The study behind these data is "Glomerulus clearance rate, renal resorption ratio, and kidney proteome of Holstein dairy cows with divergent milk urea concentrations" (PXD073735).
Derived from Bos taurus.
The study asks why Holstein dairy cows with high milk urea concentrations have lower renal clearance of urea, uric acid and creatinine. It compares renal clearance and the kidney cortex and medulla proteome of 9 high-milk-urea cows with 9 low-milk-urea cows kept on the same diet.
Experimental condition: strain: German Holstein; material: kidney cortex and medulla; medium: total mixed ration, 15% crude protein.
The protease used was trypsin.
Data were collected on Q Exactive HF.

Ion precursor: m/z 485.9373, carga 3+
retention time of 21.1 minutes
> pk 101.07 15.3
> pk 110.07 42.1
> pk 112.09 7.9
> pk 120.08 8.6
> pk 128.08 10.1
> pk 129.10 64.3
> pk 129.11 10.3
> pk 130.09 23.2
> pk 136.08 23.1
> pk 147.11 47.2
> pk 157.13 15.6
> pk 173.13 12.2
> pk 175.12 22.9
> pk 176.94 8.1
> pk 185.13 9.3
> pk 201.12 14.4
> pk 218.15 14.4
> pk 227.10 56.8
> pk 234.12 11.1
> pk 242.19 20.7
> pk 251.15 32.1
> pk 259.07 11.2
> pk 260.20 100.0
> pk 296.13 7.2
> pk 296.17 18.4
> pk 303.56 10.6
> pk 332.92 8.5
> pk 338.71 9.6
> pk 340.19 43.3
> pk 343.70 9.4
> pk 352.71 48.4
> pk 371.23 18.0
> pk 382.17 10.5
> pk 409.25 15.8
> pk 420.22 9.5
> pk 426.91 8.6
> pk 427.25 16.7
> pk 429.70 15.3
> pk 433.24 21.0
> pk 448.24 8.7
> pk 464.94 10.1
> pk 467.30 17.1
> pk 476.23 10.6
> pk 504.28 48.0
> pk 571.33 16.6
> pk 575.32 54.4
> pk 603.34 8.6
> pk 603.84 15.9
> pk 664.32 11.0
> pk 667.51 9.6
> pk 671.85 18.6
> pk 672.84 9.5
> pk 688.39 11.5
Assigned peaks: 129.10 y1-H2O; 575.32 y6; 504.28 y5; 147.11 y1; 110.07 imm. H; 251.15 b2; 130.09 y1-NH3; 433.24 y4; 671.85 y12++; 371.23 internal-KLE; 571.33 y11-CH4SO++; 101.07 imm. Q; 201.12 y2-NH3; 218.15 y2; 688.39 y7; 448.24 y12+++; 603.34 y11++
Peptide candidates:
  LHKLEM[+15.9949]LAASQAK: 0.99
Formula: C63H110N18O19S | Calculated monoisotopic mass: 1454.7915 Da | Bonds covered: 8 of 12 | Species: Bos taurus | Neutral mass: 1454.790 Da | Order not shown by the fragments: K3-M6, S10-Q11